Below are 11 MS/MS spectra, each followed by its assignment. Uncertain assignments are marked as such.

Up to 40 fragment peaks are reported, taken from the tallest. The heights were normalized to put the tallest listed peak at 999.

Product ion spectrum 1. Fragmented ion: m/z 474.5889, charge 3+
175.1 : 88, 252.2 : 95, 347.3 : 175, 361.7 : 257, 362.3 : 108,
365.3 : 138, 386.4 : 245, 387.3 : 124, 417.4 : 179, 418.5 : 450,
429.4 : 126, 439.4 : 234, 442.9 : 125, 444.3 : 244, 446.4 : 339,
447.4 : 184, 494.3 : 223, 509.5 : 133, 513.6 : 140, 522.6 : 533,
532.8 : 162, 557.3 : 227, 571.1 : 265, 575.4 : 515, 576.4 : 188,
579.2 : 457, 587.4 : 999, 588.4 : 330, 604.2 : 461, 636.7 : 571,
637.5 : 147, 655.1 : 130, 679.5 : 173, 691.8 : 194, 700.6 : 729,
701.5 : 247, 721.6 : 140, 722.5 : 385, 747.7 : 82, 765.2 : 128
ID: RAPFDLFENK[Carbamidomethyl]K, 30%; or anything else, 70%
Ion assignments: 361.7 -> y5(2+) | 418.5 -> y6(2+) | 429.4 -> y3-NH3 | 444.3 -> a4 | 446.4 -> y3 | 575.4 -> y4 | 576.4 -> y4 M+1 | 587.4 -> b5 | 588.4 -> b5 M+1 | 700.6 -> b6 | 701.5 -> b6 M+1 | 722.5 -> y5

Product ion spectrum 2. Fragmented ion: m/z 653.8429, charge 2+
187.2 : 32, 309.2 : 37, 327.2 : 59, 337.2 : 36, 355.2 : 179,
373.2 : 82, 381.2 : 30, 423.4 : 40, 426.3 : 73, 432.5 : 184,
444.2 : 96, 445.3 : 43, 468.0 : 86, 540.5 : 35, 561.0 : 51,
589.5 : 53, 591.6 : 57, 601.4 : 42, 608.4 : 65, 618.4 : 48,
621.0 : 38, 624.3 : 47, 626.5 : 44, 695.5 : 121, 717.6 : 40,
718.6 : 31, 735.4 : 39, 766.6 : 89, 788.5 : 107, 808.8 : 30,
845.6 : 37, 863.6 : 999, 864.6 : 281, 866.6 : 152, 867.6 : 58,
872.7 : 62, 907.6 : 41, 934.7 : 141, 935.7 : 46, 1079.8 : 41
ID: EGWAPASYLK[Carbamidomethyl]K, 65%; or EGWAPASYLKK[Carbamidomethyl], 5%; or anything else, 30%
Ion assignments, assuming the first: 187.2 -> b2 | 355.2 -> b3-H2O | 373.2 -> b3 | 426.3 -> b4-H2O | 432.5 -> y7(2+) | 444.2 -> b4 | 468.0 -> y8(2+) | 561.0 -> y9(2+) | 589.5 -> y10(2+) | 608.4 -> y4 | 695.5 -> y5 | 766.6 -> y6 | 845.6 -> y7-H2O | 863.6 -> y7 | 864.6 -> y7 M+1 | 934.7 -> y8 | 935.7 -> y8 M+1

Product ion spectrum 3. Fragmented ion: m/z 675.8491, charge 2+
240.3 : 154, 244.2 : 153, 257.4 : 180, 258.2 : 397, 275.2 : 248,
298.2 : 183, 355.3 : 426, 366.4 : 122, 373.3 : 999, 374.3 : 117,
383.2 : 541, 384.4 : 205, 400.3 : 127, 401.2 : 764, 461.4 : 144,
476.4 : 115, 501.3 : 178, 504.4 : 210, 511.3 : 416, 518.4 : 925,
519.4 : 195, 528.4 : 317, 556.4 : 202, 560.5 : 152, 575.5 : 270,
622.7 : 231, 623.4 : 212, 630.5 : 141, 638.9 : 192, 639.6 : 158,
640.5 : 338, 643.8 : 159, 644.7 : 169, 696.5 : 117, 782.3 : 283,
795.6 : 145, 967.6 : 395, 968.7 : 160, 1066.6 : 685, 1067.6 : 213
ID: K[Carbamidomethyl]VVGDVAYDEAK, 20%; or [Carbamidomethyl]-KVVGDVAYDEAK, 15%; or anything else, 65%
Ion assignments, assuming the first: 257.4 -> a2 | 366.4 -> b3-H2O | 528.4 -> a5 | 556.4 -> b5 | 696.5 -> y6 | 795.6 -> y7 | 967.6 -> y9 | 968.7 -> y9 M+1 | 1066.6 -> y10 | 1067.6 -> y10 M+1

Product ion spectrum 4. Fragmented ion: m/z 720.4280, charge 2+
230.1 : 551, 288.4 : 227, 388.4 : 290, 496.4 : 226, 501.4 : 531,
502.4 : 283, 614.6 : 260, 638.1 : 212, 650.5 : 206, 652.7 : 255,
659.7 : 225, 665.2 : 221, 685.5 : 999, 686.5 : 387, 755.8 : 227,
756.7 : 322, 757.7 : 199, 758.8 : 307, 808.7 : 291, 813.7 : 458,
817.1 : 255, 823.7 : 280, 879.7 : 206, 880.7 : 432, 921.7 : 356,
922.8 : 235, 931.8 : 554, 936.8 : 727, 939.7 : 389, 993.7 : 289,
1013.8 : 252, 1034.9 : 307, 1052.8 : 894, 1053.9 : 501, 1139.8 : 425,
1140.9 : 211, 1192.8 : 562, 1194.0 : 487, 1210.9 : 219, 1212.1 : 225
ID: TVLLSIQALLSAPN, 99%
PTMs: none
Calculated mass: 1438.8395 Da
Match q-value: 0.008
Cleavage: one end was not made by the enzyme
Ion assignments: 230.1 -> y2 | 388.4 -> y4 | 496.4 -> b5-H2O | 501.4 -> y5 | 614.6 -> y6 | 685.5 -> y7 | 686.5 -> y7 M+1 | 808.7 -> b8-H2O | 813.7 -> y8 | 921.7 -> b9-H2O | 922.8 -> b9-H2O M+1 | 939.7 -> b9 | 1013.8 -> y10 | 1052.8 -> b10 | 1053.9 -> b10 M+1 | 1139.8 -> b11 | 1140.9 -> b11 M+1 | 1192.8 -> b12-H2O | 1194.0 -> b12-H2O M+1 | 1210.9 -> b12

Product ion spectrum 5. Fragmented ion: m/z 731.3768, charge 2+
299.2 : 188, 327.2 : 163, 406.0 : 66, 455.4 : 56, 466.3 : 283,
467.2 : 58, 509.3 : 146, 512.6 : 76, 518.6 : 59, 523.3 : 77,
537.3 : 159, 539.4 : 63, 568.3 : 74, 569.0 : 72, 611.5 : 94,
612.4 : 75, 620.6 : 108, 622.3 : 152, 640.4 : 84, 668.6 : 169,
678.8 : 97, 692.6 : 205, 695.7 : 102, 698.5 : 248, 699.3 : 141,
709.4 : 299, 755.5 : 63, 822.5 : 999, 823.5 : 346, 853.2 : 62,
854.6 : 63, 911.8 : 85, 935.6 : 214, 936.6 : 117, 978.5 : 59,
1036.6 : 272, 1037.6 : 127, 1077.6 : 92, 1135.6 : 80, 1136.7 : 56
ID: YYVTIID[Carbamidomethyl]APGHR, 75%; or anything else, 25%
Ion assignments: 299.2 -> a2 | 327.2 -> b2 | 466.3 -> y4 | 467.2 -> y4 M+1 | 509.3 -> b4-H2O | 537.3 -> y5 | 568.3 -> y10(2+) | 622.3 -> b5-H2O | 640.4 -> b5 | 709.4 -> y6 | 822.5 -> y7 | 823.5 -> y7 M+1 | 935.6 -> y8 | 936.6 -> y8 M+1 | 978.5 -> b8-H2O | 1036.6 -> y9 | 1037.6 -> y9 M+1 | 1135.6 -> y10 | 1136.7 -> y10 M+1

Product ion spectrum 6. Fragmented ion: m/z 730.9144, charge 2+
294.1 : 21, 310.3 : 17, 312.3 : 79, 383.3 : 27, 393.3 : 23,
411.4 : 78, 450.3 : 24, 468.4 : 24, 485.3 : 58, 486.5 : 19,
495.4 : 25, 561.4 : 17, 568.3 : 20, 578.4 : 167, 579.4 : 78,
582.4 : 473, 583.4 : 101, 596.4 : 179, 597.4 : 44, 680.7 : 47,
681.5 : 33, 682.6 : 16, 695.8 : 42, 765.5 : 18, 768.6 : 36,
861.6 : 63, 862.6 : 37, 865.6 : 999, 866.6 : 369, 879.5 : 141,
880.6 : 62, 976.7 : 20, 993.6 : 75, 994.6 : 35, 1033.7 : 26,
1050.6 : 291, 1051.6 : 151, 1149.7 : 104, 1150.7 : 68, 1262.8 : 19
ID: LVVVKLNGGLGTSM[Oxidation]G, 90%
PTMs: oxidation on M14
Calculated mass: 1459.8069 Da
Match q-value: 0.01
Cleavage: one end was not made by the enzyme
Ion assignments: 294.1 -> b3-H2O | 310.3 -> y3 | 312.3 -> b3 | 383.3 -> a4 | 450.3 -> y5-H2O | 468.4 -> y5 | 976.7 -> b10-NH3 | 993.6 -> b10 | 994.6 -> b10 M+1 | 1050.6 -> y11 or b11 | 1149.7 -> y12 | 1150.7 -> y12 M+1

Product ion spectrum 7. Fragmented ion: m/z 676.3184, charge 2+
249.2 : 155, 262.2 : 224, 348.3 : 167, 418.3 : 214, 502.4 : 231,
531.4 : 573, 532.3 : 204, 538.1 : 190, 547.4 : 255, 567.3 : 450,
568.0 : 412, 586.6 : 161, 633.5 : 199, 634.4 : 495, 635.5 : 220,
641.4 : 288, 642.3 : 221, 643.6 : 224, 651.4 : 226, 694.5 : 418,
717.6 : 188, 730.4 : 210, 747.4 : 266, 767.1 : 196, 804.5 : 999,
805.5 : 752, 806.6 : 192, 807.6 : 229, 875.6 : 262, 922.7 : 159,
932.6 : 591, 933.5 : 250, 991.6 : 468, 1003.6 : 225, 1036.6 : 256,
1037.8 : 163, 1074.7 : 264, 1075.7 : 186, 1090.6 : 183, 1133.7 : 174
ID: FNVWD[Carbamidomethyl]TAGQEK, 40%; or anything else, 60%
Ion assignments: 262.2 -> b2 | 547.4 -> b4 | 633.5 -> y6 | 991.6 -> y8 | 1090.6 -> y9

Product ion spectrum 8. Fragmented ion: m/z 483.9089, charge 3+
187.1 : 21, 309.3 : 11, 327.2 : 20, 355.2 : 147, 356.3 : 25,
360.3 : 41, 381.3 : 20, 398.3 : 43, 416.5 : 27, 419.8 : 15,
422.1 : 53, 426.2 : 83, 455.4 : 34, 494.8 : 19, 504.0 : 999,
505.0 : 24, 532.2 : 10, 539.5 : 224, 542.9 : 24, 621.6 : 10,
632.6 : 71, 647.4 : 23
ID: EGWAPASYIDK[Carbamidomethyl]R, 60%; or EGWAPASYID[Carbamidomethyl]KR, 15%; or anything else, 25%
Ion assignments, assuming the first: 187.1 -> b2 | 355.2 -> b3-H2O | 356.3 -> b3-H2O M+1 | 360.3 -> y2 | 422.1 -> y10(3+) | 426.2 -> b4-H2O | 455.4 -> y7(2+) | 504.0 -> y8(2+) | 539.5 -> y9(2+) | 632.6 -> y10(2+)

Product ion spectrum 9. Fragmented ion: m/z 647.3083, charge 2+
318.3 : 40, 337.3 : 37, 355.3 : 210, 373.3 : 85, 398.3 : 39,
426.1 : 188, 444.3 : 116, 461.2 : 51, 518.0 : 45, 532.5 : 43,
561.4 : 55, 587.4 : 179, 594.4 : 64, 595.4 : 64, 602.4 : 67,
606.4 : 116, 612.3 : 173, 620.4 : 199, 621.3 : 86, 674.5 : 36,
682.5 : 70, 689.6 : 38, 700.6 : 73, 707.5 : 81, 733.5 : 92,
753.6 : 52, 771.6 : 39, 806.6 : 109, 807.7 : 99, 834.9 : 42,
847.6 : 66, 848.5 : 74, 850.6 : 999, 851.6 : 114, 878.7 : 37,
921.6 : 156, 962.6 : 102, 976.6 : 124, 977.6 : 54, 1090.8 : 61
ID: EGWAPASYID[Carbamidomethyl]K, 65%; or EGWAPASYIDK[Carbamidomethyl], 5%; or anything else, 30%
Ion assignments, assuming the first: 355.3 -> b3-H2O | 373.3 -> b3 | 426.1 -> y7(2+) | 444.3 -> b4 | 594.4 -> b6-H2O | 612.3 -> b6 | 682.5 -> y5 | 753.6 -> y6 | 850.6 -> y7 | 851.6 -> y7 M+1 | 921.6 -> y8

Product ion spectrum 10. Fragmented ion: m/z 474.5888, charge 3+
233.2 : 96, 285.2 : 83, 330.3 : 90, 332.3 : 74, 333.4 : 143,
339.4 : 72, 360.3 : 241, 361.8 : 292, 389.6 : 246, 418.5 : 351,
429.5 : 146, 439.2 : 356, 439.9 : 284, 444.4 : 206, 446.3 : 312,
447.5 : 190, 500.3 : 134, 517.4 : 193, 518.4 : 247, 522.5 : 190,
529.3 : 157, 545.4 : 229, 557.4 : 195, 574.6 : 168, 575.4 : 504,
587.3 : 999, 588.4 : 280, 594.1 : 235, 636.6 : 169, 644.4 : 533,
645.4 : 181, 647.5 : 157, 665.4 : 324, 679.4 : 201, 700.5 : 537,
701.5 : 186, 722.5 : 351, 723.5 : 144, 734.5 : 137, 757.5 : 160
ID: RAPFDLFENK[Carbamidomethyl]K, 40%; or [Carbamidomethyl]-RAPFDLFENKK, 20%; or RAPFDLFE[Carbamidomethyl]NKK, 10%; or anything else, 30%
Ion assignments, assuming the first: 285.2 -> b5-H2O(2+) | 332.3 -> y2 | 361.8 -> y5(2+) | 418.5 -> y6(2+) | 444.4 -> a4 | 446.3 -> y3 | 557.4 -> y4-H2O | 575.4 -> y4 | 587.3 -> b5 | 588.4 -> b5 M+1 | 700.5 -> b6 | 701.5 -> b6 M+1 | 722.5 -> y5 | 723.5 -> y5 M+1

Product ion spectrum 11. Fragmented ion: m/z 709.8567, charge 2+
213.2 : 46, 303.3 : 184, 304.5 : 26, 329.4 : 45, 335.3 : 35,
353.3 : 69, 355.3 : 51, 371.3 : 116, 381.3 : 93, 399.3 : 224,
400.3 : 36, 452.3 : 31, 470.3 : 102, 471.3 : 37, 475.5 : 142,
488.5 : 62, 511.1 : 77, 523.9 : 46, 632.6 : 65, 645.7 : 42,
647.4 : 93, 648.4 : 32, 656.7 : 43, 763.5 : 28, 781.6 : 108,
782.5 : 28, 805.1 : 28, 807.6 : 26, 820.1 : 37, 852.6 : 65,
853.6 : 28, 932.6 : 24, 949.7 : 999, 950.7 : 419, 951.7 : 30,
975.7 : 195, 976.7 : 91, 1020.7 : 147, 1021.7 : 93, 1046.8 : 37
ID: [Delta:H(2)C(2)]-EGWAPASYIDKR, 80%; or anything else, 20%
Ion assignments: 213.2 -> b2 | 303.3 -> y2 | 371.3 -> a3 | 381.3 -> b3-H2O | 399.3 -> b3 | 452.3 -> b4-H2O | 470.3 -> b4 | 471.3 -> b4 M+1 | 475.5 -> y8(2+) | 511.1 -> y9(2+) | 632.6 -> y11(2+) | 763.5 -> y6-H2O | 781.6 -> y6 | 782.5 -> y6 M+1 | 852.6 -> y7 | 853.6 -> y7 M+1 | 932.6 -> y8-NH3 | 949.7 -> y8 | 950.7 -> y8 M+1 | 1020.7 -> y9 | 1021.7 -> y9 M+1

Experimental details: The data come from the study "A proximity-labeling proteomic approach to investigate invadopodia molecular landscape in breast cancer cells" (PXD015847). organism=Homo sapiens. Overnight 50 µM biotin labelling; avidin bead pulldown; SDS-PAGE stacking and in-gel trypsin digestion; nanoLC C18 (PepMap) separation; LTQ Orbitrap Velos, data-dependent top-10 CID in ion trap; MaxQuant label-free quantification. Proteins were cut into peptides with trypsin. Tandem mass spectra were obtained on LTQ Orbitrap Velos. Fragment m/z values are accurate only to about 0.5.